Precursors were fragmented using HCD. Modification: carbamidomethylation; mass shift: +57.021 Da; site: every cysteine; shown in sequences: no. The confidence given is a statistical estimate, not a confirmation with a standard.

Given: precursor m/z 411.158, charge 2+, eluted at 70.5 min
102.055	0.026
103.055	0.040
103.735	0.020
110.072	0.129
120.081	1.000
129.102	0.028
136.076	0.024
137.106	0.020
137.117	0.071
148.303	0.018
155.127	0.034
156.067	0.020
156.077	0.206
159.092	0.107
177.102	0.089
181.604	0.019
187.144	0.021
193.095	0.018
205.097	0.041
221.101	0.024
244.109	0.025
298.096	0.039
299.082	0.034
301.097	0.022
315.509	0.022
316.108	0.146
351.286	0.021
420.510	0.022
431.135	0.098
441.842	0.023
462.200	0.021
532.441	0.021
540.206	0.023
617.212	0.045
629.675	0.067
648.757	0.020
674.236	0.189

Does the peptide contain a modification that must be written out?
No.

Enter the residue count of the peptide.
A total of 6 residues.

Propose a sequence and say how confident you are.
FGWDCH
Confidence: very high, 99%

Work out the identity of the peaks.
Imm-F 120.081 | y1 156.077 | y5 674.236 | y2 316.108 | Imm-H 110.072 | Imm-W 159.092 | y3 431.135 | a2 177.102 | y4 617.212 | b2 205.097 | y2-H2O 298.096 | internal GW 244.109

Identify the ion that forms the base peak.
That peak, m/z 120.081, is Imm-F: the immonium ion of phenylalanine.

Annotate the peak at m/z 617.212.
m/z 617.212 is identified as y4, representing the last 4 residues (WDCH), charge 1+.